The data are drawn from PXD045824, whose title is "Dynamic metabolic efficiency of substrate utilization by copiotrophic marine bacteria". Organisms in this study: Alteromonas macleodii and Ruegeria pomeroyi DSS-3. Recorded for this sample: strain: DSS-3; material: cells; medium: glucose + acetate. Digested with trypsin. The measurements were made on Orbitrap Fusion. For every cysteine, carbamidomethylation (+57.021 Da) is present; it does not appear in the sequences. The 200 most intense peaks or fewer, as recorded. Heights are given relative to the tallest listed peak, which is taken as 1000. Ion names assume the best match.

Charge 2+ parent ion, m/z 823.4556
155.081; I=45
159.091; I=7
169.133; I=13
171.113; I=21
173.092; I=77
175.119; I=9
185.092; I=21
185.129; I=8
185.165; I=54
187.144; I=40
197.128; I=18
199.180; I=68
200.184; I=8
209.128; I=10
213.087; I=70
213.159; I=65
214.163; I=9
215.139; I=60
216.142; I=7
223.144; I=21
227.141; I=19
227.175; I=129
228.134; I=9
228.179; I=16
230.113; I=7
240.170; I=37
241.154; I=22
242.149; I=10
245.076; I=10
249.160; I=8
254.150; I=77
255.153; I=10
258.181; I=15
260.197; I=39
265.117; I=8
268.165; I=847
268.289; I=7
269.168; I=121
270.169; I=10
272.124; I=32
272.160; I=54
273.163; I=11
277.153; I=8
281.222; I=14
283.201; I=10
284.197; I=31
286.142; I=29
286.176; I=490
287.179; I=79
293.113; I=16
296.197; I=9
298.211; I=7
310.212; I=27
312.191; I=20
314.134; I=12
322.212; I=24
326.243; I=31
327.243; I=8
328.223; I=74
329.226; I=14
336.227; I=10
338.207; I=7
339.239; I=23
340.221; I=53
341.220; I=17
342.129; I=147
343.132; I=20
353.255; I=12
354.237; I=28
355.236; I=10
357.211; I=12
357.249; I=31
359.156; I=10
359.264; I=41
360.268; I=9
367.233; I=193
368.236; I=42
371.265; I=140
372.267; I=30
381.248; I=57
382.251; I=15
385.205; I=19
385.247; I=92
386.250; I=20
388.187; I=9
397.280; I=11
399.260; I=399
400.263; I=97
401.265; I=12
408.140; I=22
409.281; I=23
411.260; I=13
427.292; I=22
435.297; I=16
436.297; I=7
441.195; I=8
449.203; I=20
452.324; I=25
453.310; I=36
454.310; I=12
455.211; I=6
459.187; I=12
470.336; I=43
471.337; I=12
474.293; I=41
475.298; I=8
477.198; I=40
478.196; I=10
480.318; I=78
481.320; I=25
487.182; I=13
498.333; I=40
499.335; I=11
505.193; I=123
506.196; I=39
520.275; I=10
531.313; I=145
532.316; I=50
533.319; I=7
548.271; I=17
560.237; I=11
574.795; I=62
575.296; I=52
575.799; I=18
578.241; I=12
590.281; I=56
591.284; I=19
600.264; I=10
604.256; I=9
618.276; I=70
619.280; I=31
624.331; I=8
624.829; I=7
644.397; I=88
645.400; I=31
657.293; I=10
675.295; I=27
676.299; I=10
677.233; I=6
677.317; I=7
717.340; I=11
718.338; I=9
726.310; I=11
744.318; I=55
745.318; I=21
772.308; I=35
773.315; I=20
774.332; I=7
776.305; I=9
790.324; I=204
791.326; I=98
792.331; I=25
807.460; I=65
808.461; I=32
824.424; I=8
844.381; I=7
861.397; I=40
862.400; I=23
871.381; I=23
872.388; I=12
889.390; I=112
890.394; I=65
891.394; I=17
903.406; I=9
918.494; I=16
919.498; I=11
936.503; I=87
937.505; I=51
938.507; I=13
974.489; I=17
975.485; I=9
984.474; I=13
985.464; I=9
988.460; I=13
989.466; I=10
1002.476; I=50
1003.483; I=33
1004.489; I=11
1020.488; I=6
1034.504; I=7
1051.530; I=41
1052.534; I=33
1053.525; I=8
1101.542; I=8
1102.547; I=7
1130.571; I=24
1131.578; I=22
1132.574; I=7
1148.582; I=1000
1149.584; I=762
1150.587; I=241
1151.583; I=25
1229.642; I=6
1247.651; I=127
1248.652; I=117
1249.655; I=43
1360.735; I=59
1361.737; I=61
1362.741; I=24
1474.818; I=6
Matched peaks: y2+ +LK at 260.197 | y3+ +V at 359.264 | y4+ +D at 474.293 | y5+ +G at 531.313 | y6+ +L at 644.397 | y7+ +Y at 807.460 | y8+ +E at 936.503 | y9+ +D at 1051.530 | y10+ +P at 1148.582 | y10++ at 574.795 | y11+ +V at 1247.651 | y11++ at 624.331 | y12+ +L at 1360.735 | b2+ +AT at 173.092 | b3+ +I at 286.176 | b4+ +L at 399.260 | b5+ +V at 498.333 | y8-H2O+ at 918.494 | y9-NH3+ at 1034.504 | y10-H2O+ at 1130.571 | y11-H2O+ at 1229.642 | b2-H2O+ at 155.081 | b3-H2O+ at 268.165 | b4-H2O+ at 381.248 | b5-H2O+ at 480.318 | a3+ at 258.181 | a4+ at 371.265 | a5+ at 470.336 | int(VP-CO) at 169.133 | int(LG) at 171.113 | int(PD-CO) at 185.092 | int(LV-CO) at 185.165 | int(TI-CO) at 187.144 | int(VP) at 197.128 | int(IL-CO) at 199.180 | int(PD) at 213.087 | int(LV) at 213.159 | int(TI) at 215.139 | int(IL) at 227.175 | int(DE) at 245.076 | int(YL-CO) at 249.160 | int(EY-CO) at 265.117 | int(GDV) at 272.124 | int(YL) at 277.153 | int(LGD) at 286.142 | int(EY) at 293.113 | int(LVP) at 310.212 | int(ILV) at 326.243 | int(TIL) at 328.223 | int(PDE) at 342.129 | int(LGDV) at 385.205 | int(DEY) at 408.140 | int(TILV) at 427.292 | int(VPDE) at 441.195 | int(YLGD) at 449.203 | int(PDEY) at 505.193 | int(PDEYL) at 618.276 | int(PDEYLG) at 675.295 | int(IL-CO) 13C at 200.184 | int(LV) 13C at 214.163 | int(TI) 13C at 216.142 | int(IL) 13C at 228.179 | b3-H2O+ 13C at 269.168 | b3-H2O+ 13C2 at 270.169 | b3+ 13C at 287.179 | int(TIL) 13C at 329.226 | int(PDE) 13C at 343.132 | y3+ 13C at 360.268 | a4+ 13C at 372.267 | b4-H2O+ 13C at 382.251 | b4+ 13C at 400.263 | b4+ 13C2 at 401.265 | a5+ 13C at 471.337 | y4+ 13C at 475.298 | b5-H2O+ 13C at 481.320 | b5+ 13C at 499.335 | int(PDEY) 13C at 506.196 | y5+ 13C at 532.316 | y5+ 13C2 at 533.319 | y10++ 13C at 575.296 | y10++ 13C2 at 575.799 | int(PDEYL) 13C at 619.280 | y11++ 13C at 624.829 | y6+ 13C at 645.400 | int(PDEYLG) 13C at 676.299 | y7+ 13C at 808.461 | y8-H2O+ 13C at 919.498 | y8+ 13C at 937.505 | y8+ 13C2 at 938.507 | y9+ 13C at 1052.534 | y10-H2O+ 13C at 1131.578 | y10-H2O+ 13C2 at 1132.574 | y10+ 13C at 1149.584 | y10+ 13C2 at 1150.587 | y10+ 13C3 at 1151.583 | y11+ 13C at 1248.652 | y11+ 13C2 at 1249.655 | y12+ 13C at 1361.737 | y12+ 13C2 at 1362.741
Top candidate: ATILVPDEYLGDVLK
Probability: 99%
Calculated mass: 1644.8974 Da
Mass error: -0.5 ppm
Share of listed intensity explained: 76%
Cleavages seen: 12 of 14
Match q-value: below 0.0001
From protein: Elongation factor 4 (lepA, Q5LUS0)
Residues whose order the peaks leave open: A1-T2, L14-K15